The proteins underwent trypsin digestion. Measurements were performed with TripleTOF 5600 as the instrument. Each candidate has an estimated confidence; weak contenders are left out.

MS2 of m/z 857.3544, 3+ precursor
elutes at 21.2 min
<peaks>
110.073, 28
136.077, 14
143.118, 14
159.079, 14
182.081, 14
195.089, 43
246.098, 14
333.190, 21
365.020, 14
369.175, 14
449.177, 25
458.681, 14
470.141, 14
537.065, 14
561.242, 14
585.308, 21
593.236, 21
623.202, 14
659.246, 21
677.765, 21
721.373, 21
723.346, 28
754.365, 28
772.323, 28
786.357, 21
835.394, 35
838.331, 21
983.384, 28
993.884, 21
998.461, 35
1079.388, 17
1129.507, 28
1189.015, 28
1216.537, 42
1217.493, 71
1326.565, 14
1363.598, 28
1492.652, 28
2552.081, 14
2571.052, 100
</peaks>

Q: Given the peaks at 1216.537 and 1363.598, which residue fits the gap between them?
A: The residue mass of phenylalanine (F) is 147.068, which matches the gap of 147.061.

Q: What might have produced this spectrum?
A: {"HGC(cam)DSTKEYEFSMYNHGGHWK": "99%"}

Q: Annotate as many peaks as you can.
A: 333.190 y2 | 835.394 y7 | 998.461 y8 | 1129.507 y9 | 1216.537 y10 | 1363.598 y11 | 1492.652 y12 | 195.089 b2 | 470.141 b4 | 677.765 b11 2+ | 993.884 b16 2+ | 449.177 b8-H2O 2+ | 110.073 imm H | 136.077 imm Y